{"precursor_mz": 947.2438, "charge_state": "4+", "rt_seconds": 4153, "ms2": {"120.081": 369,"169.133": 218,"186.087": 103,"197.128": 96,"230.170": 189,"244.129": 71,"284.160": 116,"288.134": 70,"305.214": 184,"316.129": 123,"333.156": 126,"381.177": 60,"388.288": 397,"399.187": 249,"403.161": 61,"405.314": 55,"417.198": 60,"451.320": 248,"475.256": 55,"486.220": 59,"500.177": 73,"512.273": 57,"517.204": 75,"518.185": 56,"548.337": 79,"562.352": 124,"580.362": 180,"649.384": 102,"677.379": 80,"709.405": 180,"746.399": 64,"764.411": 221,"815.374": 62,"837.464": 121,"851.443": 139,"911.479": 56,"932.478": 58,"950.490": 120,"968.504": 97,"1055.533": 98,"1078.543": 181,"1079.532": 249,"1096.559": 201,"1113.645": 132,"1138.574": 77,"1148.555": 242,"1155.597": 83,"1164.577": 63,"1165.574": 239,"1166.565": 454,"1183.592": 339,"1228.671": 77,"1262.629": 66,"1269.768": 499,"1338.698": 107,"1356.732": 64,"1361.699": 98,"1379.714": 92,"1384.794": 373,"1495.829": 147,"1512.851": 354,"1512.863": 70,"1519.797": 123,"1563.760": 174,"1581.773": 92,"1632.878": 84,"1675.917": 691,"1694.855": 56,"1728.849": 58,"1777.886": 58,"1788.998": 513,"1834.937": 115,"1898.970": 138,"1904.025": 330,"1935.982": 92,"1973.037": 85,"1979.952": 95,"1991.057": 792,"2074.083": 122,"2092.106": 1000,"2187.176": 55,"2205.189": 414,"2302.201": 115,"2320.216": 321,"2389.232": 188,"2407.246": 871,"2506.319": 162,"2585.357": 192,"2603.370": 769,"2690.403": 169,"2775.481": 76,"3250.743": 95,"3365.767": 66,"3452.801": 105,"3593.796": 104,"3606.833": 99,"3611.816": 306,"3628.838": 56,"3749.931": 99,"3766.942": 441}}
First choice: QGFSDK[+304.2071]ESPVSDLTSDLYQDK[+304.2071]QEEK[+304.2071] (very strong, 99%)
Modified residues: a TMTpro tag on K6, a TMTpro tag on K21 and a TMTpro tag on K25; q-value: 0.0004; Protein match: Microtubule-associated protein 1B (Map1b, P15205); Position in protein: 1429-1453; Protein's organism: Rattus norvegicus
Marked peaks: imm F (120.081); internal PV-CO (169.133); b2 (186.087); internal PV (197.128); internal SPV (284.160); cleaved tag (305.214); b3-NH3 (316.129); b3 (333.156); internal PVSD (399.187); b4-NH3 (403.161); internal SDLT (417.198); y1 (451.320); b6-H2O++ (475.256); internal PVSDL (512.273); b5-H2O (517.204); b5-NH3 (518.185); internal DK[+304.2071] (548.337); y2-H2O (562.352); y2 (580.362); internal K[+304.2071]ES (649.384); internal DK[+304.2071]E (677.379); y3 (709.405); internal SDK[+304.2071]E (764.411); y4 (837.464); b6-NH3 (950.490); b7-H2O (1078.543); b7-NH3 (1079.532); b7 (1096.559); a8 (1155.597); b8-H2O (1165.574); b8-NH3 (1166.565); b8 (1183.592); b9-H2O (1262.629); y5 (1269.768); b10-H2O (1361.699); b10 (1379.714); y6 (1384.794); y7-NH3 (1495.829); y7 (1512.851); b12-H2O (1563.760); b12 (1581.773); y8 (1675.917); b13 (1694.855); b14-H2O (1777.886); y9 (1788.998); y10 (1904.025); y11-H2O (1973.037); b16-H2O (1979.952); y11 (1991.057); y12-H2O (2074.083); y12 (2092.106); y13-H2O (2187.176); y13 (2205.189); y14-H2O (2302.201); y14 (2320.216); y15-H2O (2389.232); y15 (2407.246); y16 (2506.319); y17-H2O (2585.357); y17 (2603.370); y18 (2690.403)

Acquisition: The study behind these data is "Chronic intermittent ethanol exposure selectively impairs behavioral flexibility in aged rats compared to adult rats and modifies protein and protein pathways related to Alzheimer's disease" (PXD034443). The biological material was derived from Rattus norvegicus. Experimental condition: material: hippocampus; time: young adult (8 weeks old at start); tmt mix: ethanol gavage and water gavage rats; fraction: 17. Cleaved with trypsin. Data were collected on Q Exactive HF.